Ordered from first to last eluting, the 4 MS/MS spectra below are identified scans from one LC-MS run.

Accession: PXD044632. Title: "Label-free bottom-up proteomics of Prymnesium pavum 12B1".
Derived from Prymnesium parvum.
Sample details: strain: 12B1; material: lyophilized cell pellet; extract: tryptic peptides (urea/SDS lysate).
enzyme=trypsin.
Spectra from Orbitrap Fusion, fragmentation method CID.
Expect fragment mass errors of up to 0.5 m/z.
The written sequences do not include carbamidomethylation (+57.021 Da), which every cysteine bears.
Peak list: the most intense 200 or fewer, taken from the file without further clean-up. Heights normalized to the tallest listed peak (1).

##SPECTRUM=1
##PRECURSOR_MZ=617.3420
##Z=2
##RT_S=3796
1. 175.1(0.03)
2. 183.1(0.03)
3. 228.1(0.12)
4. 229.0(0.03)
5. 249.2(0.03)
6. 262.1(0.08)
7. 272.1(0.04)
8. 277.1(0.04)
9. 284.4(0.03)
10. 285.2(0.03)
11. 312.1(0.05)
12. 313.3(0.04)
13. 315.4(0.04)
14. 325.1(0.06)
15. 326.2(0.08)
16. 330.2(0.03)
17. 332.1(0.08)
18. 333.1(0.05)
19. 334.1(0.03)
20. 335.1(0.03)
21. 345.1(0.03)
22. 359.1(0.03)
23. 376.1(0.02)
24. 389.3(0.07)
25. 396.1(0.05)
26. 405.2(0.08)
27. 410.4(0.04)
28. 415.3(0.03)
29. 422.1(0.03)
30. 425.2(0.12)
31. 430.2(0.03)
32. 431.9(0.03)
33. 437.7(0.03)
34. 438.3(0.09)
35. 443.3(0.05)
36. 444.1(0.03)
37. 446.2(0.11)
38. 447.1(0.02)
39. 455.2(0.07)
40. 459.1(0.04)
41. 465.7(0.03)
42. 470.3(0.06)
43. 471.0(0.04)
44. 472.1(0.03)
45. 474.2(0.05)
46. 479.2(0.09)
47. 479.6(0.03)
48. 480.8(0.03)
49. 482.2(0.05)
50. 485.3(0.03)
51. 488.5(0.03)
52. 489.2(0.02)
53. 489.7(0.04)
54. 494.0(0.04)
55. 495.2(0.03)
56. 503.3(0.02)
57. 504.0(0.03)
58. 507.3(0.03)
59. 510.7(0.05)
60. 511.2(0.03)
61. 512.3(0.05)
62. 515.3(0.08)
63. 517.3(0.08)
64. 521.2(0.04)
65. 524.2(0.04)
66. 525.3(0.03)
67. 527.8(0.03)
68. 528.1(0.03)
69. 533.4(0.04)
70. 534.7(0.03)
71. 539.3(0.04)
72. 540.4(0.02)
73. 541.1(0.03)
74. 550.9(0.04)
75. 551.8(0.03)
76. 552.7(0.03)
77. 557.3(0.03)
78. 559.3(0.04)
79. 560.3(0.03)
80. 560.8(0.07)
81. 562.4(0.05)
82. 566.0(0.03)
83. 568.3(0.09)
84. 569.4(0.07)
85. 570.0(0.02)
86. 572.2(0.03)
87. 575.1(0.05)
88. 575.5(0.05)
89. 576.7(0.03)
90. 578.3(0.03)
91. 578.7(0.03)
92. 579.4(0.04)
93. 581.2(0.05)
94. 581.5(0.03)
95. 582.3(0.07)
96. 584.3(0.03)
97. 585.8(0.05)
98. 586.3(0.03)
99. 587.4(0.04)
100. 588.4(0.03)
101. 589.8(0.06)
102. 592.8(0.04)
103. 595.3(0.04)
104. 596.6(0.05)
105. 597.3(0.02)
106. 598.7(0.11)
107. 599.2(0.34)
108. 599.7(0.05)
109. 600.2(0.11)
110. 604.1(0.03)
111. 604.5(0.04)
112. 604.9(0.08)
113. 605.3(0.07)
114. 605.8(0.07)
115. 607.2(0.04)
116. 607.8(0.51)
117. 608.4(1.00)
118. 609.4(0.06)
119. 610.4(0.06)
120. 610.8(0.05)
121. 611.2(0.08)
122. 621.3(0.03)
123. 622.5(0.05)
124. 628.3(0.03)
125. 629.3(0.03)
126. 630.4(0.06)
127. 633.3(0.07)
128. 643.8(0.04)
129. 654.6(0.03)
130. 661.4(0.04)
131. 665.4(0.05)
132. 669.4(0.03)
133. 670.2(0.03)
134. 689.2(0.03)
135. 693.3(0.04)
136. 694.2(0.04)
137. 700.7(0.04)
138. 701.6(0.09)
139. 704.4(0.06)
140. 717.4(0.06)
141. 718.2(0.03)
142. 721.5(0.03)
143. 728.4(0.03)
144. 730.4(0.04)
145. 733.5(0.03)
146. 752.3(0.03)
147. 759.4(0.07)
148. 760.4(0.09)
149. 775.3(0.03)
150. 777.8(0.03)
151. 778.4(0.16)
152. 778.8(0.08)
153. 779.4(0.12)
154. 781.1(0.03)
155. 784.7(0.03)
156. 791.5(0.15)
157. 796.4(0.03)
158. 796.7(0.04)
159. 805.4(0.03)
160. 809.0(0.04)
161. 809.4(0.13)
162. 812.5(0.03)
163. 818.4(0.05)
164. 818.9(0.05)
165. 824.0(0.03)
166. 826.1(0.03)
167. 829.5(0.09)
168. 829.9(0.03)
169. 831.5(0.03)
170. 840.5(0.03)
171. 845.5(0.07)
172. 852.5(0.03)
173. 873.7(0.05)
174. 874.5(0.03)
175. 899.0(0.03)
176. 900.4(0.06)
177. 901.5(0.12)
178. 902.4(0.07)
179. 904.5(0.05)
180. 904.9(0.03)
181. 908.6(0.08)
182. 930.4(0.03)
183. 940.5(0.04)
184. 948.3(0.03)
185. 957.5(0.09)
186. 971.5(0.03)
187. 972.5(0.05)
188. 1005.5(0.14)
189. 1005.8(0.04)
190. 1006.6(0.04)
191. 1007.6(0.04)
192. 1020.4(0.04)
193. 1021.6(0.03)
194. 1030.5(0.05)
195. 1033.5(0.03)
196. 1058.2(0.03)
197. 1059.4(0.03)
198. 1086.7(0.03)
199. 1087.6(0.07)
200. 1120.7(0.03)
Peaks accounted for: 389.3 -> y3; 517.3 -> y4; 701.6 -> y6; 829.5 -> y7; 957.5 -> y8; 479.2 -> y8^2+; 533.4 -> b4; 717.4 -> b6; 845.5 -> b7; 1087.6 -> b9; 608.4 -> p-18^2+
Assignment: LYQQALQLEK (secure, 99%)
PTMs: none
Formula: C56H92N14O17
Matched intensity: 15%

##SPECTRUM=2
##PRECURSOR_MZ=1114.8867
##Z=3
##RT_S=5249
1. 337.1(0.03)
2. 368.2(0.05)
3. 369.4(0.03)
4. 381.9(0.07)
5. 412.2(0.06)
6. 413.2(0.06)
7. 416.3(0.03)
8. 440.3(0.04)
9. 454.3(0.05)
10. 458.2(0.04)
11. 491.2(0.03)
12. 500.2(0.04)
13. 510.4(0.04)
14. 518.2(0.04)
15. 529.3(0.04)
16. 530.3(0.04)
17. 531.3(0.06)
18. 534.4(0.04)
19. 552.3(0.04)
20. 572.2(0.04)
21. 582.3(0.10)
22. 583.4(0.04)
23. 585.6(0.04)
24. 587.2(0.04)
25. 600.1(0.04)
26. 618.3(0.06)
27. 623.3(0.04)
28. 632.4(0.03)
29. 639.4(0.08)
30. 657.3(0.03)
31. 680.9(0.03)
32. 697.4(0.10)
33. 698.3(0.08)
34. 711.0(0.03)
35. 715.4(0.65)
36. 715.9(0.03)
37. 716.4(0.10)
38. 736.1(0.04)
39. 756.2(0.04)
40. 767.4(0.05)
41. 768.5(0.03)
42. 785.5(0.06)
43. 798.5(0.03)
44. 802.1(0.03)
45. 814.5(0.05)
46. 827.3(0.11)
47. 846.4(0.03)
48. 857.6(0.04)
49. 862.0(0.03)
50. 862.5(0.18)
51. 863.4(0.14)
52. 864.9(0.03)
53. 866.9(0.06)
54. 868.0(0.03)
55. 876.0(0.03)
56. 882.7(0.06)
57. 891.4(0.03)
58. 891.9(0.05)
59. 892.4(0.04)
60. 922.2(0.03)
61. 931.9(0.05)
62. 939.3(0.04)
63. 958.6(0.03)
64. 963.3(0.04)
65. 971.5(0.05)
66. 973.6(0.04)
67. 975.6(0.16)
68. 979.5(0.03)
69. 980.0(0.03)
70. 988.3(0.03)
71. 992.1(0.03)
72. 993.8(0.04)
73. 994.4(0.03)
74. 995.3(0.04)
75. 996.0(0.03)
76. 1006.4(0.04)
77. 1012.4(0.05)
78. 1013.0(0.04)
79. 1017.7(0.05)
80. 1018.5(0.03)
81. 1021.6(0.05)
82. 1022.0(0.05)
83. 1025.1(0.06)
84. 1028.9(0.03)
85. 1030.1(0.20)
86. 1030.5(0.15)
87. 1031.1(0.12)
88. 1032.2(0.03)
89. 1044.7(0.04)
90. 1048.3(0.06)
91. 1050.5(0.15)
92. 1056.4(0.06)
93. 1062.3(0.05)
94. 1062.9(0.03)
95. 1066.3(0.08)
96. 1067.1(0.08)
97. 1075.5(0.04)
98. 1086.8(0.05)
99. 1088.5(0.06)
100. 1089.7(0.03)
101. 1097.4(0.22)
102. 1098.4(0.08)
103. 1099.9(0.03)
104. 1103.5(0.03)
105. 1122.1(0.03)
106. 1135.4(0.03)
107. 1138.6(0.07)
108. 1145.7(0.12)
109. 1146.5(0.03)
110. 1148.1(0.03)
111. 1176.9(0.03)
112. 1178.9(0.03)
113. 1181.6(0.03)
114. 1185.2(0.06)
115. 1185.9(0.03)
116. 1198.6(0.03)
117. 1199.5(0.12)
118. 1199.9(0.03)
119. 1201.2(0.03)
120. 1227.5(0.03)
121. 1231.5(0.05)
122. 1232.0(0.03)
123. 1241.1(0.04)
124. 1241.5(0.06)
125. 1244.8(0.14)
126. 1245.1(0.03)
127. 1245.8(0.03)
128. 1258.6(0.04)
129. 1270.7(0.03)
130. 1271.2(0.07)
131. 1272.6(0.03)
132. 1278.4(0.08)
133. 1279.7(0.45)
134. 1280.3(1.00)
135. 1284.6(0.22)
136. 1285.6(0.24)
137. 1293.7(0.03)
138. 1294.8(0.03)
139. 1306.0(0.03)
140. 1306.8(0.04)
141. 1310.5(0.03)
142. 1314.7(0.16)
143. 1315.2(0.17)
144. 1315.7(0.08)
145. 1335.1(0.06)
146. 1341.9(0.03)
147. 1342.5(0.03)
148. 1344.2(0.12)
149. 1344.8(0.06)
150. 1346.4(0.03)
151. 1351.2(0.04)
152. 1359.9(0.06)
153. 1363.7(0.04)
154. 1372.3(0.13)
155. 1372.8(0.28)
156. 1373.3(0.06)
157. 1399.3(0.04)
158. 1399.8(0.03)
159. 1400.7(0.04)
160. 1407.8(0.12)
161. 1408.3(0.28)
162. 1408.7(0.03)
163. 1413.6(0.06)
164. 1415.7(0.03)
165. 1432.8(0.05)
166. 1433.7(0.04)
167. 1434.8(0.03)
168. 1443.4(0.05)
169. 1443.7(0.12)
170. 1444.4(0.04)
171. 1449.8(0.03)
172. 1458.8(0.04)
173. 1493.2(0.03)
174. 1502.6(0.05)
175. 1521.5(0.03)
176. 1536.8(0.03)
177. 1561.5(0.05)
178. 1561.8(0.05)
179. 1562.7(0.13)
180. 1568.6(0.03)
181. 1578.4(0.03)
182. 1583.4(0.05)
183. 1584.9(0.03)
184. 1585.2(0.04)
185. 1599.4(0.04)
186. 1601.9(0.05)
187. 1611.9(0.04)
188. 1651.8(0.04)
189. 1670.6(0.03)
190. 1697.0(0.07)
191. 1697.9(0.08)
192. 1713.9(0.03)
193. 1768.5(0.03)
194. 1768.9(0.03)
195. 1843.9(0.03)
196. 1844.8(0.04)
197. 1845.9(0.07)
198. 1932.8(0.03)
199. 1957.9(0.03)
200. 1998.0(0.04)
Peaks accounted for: 618.3 -> y6; 715.4 -> y7; 862.5 -> y8; 975.6 -> y9; 1145.7 -> y11; 1244.8 -> y12; 1030.1 -> y19^2+; 1279.7 -> y23^2+; 1372.3 -> y25^2+; 1407.8 -> y26^2+; 1443.7 -> y27^2+; 458.2 -> b5; 529.3 -> b6; 657.3 -> b8; 785.5 -> b9; 1284.6 -> b13; 1611.9 -> b16; 1314.7 -> b25^2+; 697.4 -> y7-18; 440.3 -> b5-18; 582.3 -> b7-18; 639.4 -> b8-18; 583.4 -> b7-18 iso1
Assignment: AAESVAAGKPWTDTPESERDVAVLFPGQGTQK (probable, 90%)
PTMs: none
Formula: C146H228N40O50
Matched intensity: 25%

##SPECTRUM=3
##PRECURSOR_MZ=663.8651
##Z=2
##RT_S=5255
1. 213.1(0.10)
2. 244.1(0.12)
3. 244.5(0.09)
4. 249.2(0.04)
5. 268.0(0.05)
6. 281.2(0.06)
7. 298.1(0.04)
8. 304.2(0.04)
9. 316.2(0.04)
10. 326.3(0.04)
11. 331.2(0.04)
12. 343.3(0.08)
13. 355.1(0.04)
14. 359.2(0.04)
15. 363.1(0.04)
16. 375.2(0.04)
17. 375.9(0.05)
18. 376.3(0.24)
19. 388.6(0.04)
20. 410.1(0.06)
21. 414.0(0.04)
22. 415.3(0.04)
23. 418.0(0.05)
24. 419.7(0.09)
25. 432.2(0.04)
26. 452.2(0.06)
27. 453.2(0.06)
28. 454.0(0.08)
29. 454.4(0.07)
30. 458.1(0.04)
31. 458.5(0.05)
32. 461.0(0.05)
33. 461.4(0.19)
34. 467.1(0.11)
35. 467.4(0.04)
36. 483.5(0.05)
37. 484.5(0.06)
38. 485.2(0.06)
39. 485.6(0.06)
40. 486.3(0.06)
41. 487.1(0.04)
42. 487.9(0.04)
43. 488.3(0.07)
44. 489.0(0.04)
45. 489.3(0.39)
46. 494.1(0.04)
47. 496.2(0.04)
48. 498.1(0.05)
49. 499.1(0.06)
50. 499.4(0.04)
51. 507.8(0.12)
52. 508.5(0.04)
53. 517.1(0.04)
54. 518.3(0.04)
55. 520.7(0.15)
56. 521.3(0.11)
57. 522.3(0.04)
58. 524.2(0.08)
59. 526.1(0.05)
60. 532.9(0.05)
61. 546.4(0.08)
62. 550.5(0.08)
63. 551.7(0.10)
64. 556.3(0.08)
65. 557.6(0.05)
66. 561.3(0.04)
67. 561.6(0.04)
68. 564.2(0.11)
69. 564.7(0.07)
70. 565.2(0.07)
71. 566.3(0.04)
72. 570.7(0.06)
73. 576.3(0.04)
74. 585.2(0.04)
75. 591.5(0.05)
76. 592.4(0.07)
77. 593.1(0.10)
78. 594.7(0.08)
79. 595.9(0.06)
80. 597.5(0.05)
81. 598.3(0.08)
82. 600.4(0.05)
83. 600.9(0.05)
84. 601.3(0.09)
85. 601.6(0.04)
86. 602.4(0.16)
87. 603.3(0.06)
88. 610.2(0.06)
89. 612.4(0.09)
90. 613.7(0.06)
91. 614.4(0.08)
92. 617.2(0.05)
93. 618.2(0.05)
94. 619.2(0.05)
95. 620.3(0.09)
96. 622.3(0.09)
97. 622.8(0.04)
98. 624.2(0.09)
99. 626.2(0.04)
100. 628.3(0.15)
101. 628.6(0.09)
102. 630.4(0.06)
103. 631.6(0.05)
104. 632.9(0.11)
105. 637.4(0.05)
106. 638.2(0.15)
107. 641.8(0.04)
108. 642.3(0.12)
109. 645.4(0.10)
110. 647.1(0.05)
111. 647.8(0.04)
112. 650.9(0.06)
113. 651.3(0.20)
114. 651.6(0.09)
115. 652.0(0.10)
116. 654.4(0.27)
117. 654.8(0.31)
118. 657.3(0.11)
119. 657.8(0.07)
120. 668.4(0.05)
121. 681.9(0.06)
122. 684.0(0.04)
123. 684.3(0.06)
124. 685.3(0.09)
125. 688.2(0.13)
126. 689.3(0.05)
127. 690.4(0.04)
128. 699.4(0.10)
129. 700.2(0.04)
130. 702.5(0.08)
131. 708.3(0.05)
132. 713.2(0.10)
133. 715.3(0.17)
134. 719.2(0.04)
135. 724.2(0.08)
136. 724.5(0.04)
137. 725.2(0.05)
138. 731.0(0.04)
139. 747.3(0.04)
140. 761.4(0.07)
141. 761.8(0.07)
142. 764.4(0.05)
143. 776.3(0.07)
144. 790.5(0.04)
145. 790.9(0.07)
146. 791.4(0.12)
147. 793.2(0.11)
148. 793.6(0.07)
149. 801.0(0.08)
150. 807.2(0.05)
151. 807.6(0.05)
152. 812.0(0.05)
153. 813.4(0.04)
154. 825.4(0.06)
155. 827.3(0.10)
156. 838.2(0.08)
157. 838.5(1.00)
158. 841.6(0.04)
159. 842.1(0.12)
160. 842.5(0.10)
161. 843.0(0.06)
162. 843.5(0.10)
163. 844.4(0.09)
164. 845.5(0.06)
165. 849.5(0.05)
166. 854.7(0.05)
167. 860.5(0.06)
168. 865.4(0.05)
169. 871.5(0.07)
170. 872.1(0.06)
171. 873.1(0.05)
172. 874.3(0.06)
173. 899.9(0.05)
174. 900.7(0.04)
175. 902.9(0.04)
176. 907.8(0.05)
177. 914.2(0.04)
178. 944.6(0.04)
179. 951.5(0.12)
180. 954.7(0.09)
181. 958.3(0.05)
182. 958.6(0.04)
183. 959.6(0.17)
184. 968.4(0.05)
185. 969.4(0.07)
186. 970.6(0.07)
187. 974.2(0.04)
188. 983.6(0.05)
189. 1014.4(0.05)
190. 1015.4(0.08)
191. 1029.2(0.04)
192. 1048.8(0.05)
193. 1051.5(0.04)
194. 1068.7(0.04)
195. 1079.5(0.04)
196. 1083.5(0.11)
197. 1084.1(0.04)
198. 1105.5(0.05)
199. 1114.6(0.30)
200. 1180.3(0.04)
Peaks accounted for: 244.1 -> y2; 359.2 -> y3; 628.3 -> y6; 838.5 -> y8; 419.7 -> y8^2+; 951.5 -> y9; 1114.6 -> y10; 213.1 -> b2; 376.3 -> b3; 489.3 -> b4; 699.4 -> b6; 1083.5 -> b10; 461.4 -> a4; 654.8 -> p-18^2+
Assignment: IVYLPLPGDDPK (probable, 90%)
PTMs: none
Formula: C63H99N13O18
Matched intensity: 21%

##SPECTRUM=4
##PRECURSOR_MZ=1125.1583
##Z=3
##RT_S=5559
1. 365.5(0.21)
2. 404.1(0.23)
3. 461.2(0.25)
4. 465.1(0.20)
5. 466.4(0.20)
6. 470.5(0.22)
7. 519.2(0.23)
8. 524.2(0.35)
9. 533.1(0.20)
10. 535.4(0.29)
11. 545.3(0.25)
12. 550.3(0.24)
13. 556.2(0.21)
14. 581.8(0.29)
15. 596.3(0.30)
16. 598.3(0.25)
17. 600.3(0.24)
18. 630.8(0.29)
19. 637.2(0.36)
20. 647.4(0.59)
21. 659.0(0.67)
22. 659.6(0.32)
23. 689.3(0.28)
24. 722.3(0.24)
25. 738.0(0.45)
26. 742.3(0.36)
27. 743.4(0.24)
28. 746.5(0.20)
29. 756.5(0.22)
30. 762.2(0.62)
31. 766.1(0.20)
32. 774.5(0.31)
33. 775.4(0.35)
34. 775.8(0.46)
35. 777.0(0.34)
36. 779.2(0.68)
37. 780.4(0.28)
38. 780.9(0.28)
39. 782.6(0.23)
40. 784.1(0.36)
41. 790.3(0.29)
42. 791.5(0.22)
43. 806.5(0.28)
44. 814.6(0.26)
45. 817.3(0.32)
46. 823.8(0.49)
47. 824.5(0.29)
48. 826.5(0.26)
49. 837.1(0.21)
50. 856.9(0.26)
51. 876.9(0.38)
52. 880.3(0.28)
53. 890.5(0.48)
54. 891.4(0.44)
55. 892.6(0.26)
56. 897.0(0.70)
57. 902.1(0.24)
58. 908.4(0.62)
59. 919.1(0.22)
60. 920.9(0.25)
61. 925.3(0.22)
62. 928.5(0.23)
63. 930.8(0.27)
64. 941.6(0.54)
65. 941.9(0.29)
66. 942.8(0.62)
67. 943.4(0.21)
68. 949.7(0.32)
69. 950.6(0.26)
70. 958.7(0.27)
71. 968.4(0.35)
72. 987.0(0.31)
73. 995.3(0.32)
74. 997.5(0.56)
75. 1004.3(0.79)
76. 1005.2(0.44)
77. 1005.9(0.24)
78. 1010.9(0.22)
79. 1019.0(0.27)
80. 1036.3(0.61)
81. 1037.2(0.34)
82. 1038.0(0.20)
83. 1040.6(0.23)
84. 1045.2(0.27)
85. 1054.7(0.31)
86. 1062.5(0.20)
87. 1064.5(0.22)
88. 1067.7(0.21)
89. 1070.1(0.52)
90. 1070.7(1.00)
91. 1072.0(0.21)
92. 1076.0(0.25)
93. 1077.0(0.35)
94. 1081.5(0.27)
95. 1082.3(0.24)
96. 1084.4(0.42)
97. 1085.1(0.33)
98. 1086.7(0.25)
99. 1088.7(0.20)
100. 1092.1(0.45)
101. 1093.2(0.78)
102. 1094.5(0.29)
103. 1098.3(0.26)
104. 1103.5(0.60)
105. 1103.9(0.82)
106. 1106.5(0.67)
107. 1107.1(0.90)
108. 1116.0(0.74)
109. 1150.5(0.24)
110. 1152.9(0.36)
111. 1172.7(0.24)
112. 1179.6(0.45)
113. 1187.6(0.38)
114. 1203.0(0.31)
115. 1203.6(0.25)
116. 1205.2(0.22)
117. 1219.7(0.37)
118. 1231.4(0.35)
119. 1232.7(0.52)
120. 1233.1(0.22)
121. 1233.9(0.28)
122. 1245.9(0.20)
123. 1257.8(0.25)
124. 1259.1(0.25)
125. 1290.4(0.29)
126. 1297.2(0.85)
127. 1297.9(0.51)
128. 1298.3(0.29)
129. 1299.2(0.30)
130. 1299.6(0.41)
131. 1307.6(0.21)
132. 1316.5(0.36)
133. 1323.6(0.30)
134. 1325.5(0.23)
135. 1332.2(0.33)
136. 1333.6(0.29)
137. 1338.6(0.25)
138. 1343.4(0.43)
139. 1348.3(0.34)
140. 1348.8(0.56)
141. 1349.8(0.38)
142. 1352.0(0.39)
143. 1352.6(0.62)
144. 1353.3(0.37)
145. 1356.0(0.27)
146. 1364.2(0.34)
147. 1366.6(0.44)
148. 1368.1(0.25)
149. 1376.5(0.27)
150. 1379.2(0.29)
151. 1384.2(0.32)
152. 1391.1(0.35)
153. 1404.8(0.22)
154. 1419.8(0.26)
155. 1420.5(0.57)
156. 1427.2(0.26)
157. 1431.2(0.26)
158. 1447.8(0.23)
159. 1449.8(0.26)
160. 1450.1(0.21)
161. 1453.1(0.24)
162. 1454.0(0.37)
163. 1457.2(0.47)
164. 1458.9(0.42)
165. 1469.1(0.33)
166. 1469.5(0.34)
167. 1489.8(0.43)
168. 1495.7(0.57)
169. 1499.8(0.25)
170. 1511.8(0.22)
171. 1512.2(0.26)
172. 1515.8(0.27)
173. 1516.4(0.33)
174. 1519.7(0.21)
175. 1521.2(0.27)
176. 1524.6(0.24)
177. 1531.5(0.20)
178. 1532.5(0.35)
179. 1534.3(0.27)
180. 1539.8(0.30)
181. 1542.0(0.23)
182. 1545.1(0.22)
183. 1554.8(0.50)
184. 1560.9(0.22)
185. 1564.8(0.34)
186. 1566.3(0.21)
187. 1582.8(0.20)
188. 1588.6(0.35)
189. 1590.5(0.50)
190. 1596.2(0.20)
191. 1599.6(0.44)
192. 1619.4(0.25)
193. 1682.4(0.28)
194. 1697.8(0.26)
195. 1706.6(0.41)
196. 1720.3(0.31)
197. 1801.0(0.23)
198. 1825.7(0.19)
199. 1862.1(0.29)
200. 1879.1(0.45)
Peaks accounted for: 465.1 -> y5; 779.2 -> y8; 1348.8 -> y13; 1495.7 -> y14; 1203.6 -> y24^2+; 968.4 -> b8; 1366.6 -> b12; 1419.8 -> b26^2+; 519.2 -> y6-17; 689.3 -> b6-18; 790.3 -> b7-18; 1349.8 -> y13 iso1
Assignment: CTGLFQTCPSDVPSGVTAM(+15.99)PQCALQDASSGSK (probable, 90%)
PTMs: oxidation on M19
Formula: C137H221N39O52S4
Matched intensity: 7%